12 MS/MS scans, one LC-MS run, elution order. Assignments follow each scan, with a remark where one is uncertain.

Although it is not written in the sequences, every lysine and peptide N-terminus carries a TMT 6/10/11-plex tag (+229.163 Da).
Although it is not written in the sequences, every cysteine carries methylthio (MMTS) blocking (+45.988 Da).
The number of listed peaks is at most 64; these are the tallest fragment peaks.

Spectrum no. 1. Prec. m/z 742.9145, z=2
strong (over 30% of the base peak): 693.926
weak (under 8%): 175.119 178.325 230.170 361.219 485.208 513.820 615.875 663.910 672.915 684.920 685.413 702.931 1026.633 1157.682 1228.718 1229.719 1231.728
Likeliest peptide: GVKVS(+79.97)DVSR 0.90
Ion assignments: y1 at 175.119, intact tag at 230.170, y3 at 361.219, b6-H3PO4 2+ at 513.820, parent-H3PO4 2+ at 693.926, b6-H3PO4 at 1026.633

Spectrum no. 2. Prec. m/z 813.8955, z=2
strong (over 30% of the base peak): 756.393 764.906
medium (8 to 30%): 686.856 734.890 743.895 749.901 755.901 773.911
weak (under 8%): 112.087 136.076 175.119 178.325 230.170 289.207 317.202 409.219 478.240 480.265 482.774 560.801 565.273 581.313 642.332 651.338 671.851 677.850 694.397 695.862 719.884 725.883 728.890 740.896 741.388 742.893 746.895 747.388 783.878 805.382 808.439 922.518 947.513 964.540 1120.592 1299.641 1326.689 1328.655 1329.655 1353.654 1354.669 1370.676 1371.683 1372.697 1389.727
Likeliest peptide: SYTLNRSS(+79.97)YAR 0.90; SYTLNRS(+79.97)SYAR 0.10
The site of the modification is ambiguous.
Ion assignments (first sequence): R-NH3 immonium at 112.087, Y immonium at 136.076, y1 at 175.119, intact tag at 230.170, a1 at 289.207, b1 at 317.202, y3 at 409.219, y4-H3PO4 at 478.240, b2 at 480.265, b6 2+ at 482.774, b8-H3PO4 2+ at 560.801, y5-H3PO4 at 565.273, b3 at 581.313, b9-H3PO4 2+ at 642.332, b10-H3PO4 2+ at 677.850, b4 at 694.397, parent-H3PO4 2+ at 764.906, parent-NH3 2+ at 805.382, b5 at 808.439, b6-NH3 at 947.513, b6 at 964.540, b8-H3PO4 at 1120.592

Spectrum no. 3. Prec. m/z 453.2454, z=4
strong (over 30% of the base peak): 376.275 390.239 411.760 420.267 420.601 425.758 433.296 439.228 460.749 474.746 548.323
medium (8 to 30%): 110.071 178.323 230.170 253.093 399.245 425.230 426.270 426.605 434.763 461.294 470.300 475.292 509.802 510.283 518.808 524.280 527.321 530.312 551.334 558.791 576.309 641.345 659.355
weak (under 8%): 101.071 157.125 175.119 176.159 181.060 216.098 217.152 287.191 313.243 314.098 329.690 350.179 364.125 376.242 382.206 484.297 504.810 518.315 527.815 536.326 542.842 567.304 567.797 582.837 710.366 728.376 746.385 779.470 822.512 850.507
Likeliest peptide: S(+79.97)RPLNAVSQDGK 0.99
Ion assignments: Q immonium at 101.071, int(SQ) at 216.098, y2 2+ at 217.152, intact tag at 230.170, y4-H2O 2+ at 329.690, y1 at 376.275, b4 2+ at 382.206, b5-H3PO4 2+ at 390.239, b6-H3PO4 2+ at 425.758, y2 at 433.296, b5 2+ at 439.228, b6 2+ at 474.746, b7-H3PO4 2+ at 475.292, b8-H3PO4 2+ at 518.808, b7 2+ at 524.280, y3-H2O at 530.312, y3 at 548.323, b8-H2O 2+ at 558.791, b8 2+ at 567.797, b9-H3PO4 2+ at 582.837, y4-NH3 at 659.355, b4-NH3 at 746.385, b5-H3PO4 at 779.470, b6-H3PO4 at 850.507

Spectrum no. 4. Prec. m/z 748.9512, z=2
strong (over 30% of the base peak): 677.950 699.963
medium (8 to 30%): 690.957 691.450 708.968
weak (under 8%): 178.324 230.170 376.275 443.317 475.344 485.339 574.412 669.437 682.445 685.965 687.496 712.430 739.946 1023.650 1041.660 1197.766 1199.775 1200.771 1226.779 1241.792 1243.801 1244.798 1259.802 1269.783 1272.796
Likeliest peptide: VRGTS(+79.97)LVVK 0.60; VRGT(+79.97)SLVVK 0.35
The site of the modification is ambiguous.
Ion assignments (first sequence): intact tag at 230.170, y1 at 376.275, y2 at 475.344, b2 at 485.339, y3 at 574.412, y4 at 687.496, parent-H3PO4 2+ at 699.963, b5-H3PO4 at 712.430, parent-H2O 2+ at 739.946, b8-H3PO4 at 1023.650

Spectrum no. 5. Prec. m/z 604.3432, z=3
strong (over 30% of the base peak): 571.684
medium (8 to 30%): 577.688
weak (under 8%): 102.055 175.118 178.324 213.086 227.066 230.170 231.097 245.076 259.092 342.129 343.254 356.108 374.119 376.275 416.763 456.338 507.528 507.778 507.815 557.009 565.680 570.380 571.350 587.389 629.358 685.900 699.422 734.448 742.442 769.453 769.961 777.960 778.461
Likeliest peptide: LINELS(+79.97)TQKAR 0.95
Ion assignments: E immonium at 102.055, y1 at 175.118, intact tag at 230.170, b1 at 343.254, y5 2+ at 416.763, b2 at 456.338, y7-H3PO4 2+ at 507.815, b3 at 570.380, parent-H3PO4 3+ at 571.684, y9-H3PO4 2+ at 629.358, y10-H3PO4 2+ at 685.900, b4 at 699.422, b9-H3PO4 2+ at 734.448, b10-H3PO4 2+ at 769.961

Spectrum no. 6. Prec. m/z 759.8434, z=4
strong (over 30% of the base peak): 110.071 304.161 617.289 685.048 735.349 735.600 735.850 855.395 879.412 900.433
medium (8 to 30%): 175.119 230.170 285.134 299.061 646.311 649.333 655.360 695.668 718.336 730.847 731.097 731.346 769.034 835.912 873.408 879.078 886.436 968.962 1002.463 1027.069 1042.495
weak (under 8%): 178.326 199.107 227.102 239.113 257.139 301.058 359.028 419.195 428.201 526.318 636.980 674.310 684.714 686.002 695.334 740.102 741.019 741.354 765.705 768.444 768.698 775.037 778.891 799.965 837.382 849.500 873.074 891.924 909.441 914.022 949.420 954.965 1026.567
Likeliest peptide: NLS(+79.97)ELEREDSTANEHFHTPTDER 0.99
Ion assignments: H immonium at 110.071, y1 at 175.119, int(TP) at 199.107, intact tag at 230.170, int(HT) at 239.113, int(HF-CO) at 257.139, int(HF) at 285.134, y2 at 304.161, y7 2+ at 428.201, b3-H3PO4 at 526.318, y5 at 617.289, b9-H3PO4 2+ at 649.333, b4-H3PO4 at 655.360, y6 at 718.336, parent-H3PO4 4+ at 735.349, parent-H3PO4 4+ isotope at 735.600, parent-H3PO4 4+ 2nd isotope at 735.850, b5-H3PO4 at 768.444, b12-H3PO4 2+ at 778.891, b13-H3PO4 2+ at 835.912, y7-H2O at 837.382, y7 at 855.395, b14-H3PO4 2+ at 900.433, b14 2+ at 949.420, b15-H3PO4 2+ at 968.962, y8 at 1002.463, b16-H3PO4 2+ at 1042.495

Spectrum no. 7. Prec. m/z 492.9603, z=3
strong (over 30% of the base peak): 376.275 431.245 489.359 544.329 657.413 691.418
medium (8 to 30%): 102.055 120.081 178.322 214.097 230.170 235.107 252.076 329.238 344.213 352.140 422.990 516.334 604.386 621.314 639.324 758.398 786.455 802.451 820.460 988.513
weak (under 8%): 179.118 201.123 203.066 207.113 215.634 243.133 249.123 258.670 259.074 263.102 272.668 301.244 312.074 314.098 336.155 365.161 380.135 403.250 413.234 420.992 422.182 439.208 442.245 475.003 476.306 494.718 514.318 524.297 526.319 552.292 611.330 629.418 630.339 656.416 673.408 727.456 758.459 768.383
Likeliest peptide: NSLIESDLK 0.99
Ion assignments: E immonium at 102.055, int(SL) at 201.123, int(SD) at 203.066, intact tag at 230.170, int(IE) at 243.133, b1 at 344.213, y1 at 376.275, a2 at 403.250, b2-H2O at 413.234, b2 at 431.245, y2 at 489.359, a3 at 516.334, b3-H2O at 526.319, b3 at 544.329, y3 at 604.386, a4 at 629.418, b4 at 657.413, y4-H2O at 673.408, y4 at 691.418, a5 at 758.459, b5 at 786.455, y5-H2O at 802.451, y5 at 820.460, b7 at 988.513

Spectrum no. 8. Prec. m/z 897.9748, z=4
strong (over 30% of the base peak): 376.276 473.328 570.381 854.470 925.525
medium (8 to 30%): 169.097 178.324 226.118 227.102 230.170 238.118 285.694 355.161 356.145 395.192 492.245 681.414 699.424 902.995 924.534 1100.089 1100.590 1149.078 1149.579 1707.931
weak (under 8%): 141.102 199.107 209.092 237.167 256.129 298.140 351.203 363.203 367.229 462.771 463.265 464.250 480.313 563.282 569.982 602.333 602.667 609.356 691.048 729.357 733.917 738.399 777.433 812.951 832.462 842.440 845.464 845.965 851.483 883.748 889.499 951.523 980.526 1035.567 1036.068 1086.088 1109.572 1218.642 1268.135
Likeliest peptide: HLEELEEKSAT(+79.97)PPPAEPASLPQEPPK 0.99
Ion assignments: int(PA-CO) at 141.102, int(PA) at 169.097, int(EP-CO) at 199.107, int(EP-H2O) at 209.092, int(PQ) at 226.118, int(EP) at 227.102, intact tag at 230.170, y2 2+ at 237.167, int(PAS-H2O) at 238.118, int(PAS) at 256.129, y3 2+ at 285.694, int(PAE) at 298.140, int(PQE) at 355.161, int(PPPA) at 363.203, b1 at 367.229, y1 at 376.276, int(PPAE) at 395.192, y6 2+ at 462.771, y2 at 473.328, b2 at 480.313, int(PPPAE) at 492.245, int(PPAEPA) at 563.282, y3 at 570.381, b3 at 609.356, y4-H2O at 681.414, y4 at 699.424, b8 2+ at 733.917, b4 at 738.399, b9 2+ at 777.433, b10 2+ at 812.951, b5 at 851.483, b11-H3PO4 2+ at 854.470, b12-H3PO4 2+ at 902.995, y6 at 924.534, b13-H3PO4 2+ at 951.523, b6 at 980.526, b15-H3PO4 2+ at 1035.567, b15-H3PO4 2+ isotope at 1036.068, b16-H3PO4 2+ at 1100.089, b16-H3PO4 2+ isotope at 1100.590, b7 at 1109.572, b16 2+ at 1149.078, b16 2+ isotope at 1149.579, b19-NH3 2+ at 1268.135, b11-H3PO4 at 1707.931

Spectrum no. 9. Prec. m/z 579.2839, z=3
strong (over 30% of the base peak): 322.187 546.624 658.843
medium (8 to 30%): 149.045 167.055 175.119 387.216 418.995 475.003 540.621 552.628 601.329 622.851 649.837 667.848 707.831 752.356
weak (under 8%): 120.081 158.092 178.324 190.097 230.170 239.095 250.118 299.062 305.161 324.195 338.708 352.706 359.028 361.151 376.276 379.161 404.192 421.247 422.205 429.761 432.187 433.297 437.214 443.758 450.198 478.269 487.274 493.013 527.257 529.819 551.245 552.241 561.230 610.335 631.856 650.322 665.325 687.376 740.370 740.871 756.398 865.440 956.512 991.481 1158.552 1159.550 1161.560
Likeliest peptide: FNRGS(+79.97)LSLDDFR 0.99
Ion assignments: F immonium at 120.081, y1-NH3 at 158.092, y1 at 175.119, intact tag at 230.170, y2-NH3 at 305.161, y2 at 322.187, b3 2+ at 324.195, b4 2+ at 352.706, b5-H3PO4 2+ at 387.216, y3 at 437.214, b6-H3PO4 2+ at 443.758, b7-H3PO4 2+ at 487.274, b7-H2O 2+ at 527.257, parent-H3PO4 3+ at 546.624, y4 at 552.241, b9-H3PO4 2+ at 601.329, b9 2+ at 650.322, b10-H3PO4 2+ at 658.843, y5 at 665.325, b4-NH3 at 687.376, b10 2+ at 707.831, y6 at 752.356, y7 at 865.440, y9-H3PO4 at 991.481

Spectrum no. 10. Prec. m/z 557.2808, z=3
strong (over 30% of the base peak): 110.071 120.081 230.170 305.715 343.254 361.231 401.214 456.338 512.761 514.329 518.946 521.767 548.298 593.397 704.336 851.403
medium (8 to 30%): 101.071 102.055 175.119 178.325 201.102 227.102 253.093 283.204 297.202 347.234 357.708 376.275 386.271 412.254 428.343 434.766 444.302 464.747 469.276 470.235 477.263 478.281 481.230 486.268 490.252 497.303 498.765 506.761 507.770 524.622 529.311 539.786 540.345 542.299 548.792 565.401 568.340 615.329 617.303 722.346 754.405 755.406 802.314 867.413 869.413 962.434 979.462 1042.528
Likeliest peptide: LLHQFSFS(+79.97)PER 0.99
Ion assignments: Q immonium at 101.071, E immonium at 102.055, H immonium at 110.071, F immonium at 120.081, y1 at 175.119, int(PE) at 227.102, intact tag at 230.170, b3 2+ at 297.202, b1 at 343.254, b4 2+ at 361.231, y3 at 401.214, a2 at 428.343, b5 2+ at 434.766, b2 at 456.338, b6-H2O 2+ at 469.276, y4-H3PO4 at 470.235, b6 2+ at 478.281, parent-H3PO4 3+ at 524.622, a3 at 565.401, b3 at 593.397, y5-H3PO4 at 617.303, y6-H3PO4 at 704.336, y6 at 802.314, y7-H3PO4 at 851.403, y8-H3PO4 at 979.462

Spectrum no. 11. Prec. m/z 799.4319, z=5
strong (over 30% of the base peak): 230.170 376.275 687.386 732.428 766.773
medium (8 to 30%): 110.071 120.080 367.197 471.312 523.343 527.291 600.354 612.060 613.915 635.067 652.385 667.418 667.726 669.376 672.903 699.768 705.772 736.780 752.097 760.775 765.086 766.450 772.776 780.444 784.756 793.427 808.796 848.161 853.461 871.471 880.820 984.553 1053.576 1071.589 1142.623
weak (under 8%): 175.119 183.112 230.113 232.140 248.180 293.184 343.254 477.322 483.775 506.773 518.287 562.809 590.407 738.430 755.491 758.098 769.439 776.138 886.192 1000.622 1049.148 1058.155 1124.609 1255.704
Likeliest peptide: LQESPSLSALS(+79.97)ETQPPSPARPSVPKLS(+79.97)ITK 0.35; LQESPSLSALSET(+79.97)QPPSPARPSVPKLS(+79.97)ITK 0.25; LQESPSLSALSETQPPS(+79.97)PARPSVPKLS(+79.97)ITK 0.20
The site of the modification is ambiguous.
Ion assignments (first sequence): intact tag at 230.170, b1 at 343.254, y1 at 376.275, b2 at 471.312, y2 at 477.322, y3 at 590.407, b3 at 600.354, y7-H3PO4 2+ at 613.915, b4-H2O at 669.376, b4 at 687.386, y16 3+ at 738.430, y10-H3PO4 2+ at 755.491, b6-H2O at 853.461, b6 at 871.471, b7 at 984.553, b8-H2O at 1053.576, y16-H3PO4 2+ at 1058.155, b8 at 1071.589, b9-H2O at 1124.609, b9 at 1142.623, b10 at 1255.704

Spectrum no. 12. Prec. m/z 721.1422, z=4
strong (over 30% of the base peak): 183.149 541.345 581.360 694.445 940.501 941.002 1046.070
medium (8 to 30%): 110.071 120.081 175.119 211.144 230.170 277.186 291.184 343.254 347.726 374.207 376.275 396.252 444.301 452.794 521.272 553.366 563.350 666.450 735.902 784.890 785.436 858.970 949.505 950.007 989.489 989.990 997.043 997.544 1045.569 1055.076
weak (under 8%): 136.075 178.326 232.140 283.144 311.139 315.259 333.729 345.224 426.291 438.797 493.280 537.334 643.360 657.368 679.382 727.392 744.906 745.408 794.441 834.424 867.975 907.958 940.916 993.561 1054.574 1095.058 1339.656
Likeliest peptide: ITHIPLYFVNAQFPRFS(+79.97)PVLGR 0.99
Ion assignments: H immonium at 110.071, F immonium at 120.081, Y immonium at 136.075, y1 at 175.119, int(IP-CO) at 183.149, int(IP) at 211.144, intact tag at 230.170, y2 at 232.140, int(YF-CO) at 283.144, b3 2+ at 291.184, int(YF) at 311.139, a1 at 315.259, b1 at 343.254, y3 at 345.224, b4 2+ at 347.726, int(PLY) at 374.207, b5 2+ at 396.252, b2-H2O at 426.291, b2 at 444.301, b6 2+ at 452.794, int(PLYF) at 521.272, y5 at 541.345, a3 at 553.366, b3-H2O at 563.350, b3 at 581.360, y11-H3PO4 2+ at 643.360, a4 at 666.450, b4 at 694.445, y13-H3PO4 2+ at 735.902, y13 2+ at 784.890, y14-H3PO4 2+ at 785.436, y14 2+ at 834.424, y15-H3PO4 2+ at 858.970, y15 2+ at 907.958, y16-H3PO4 2+ at 940.501, y16-H3PO4 2+ isotope at 941.002, y16 2+ at 989.489, y16 2+ isotope at 989.990, y17-H3PO4 2+ at 997.043, y17-H3PO4 2+ isotope at 997.544, y18-H3PO4 2+ at 1045.569, y18-H3PO4 2+ isotope at 1046.070

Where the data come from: Biological source: Mus musculus. The sample: strain: C57BL/6J; material: quadriceps muscle; extract: TiO2 phosphopeptide enrichment (acetyl-lysine flow-through); sex: female; mixed groups: young, aged, aged + Corylin, pooled reference. The digesting enzyme was trypsin. Recorded on Orbitrap Fusion Lumos.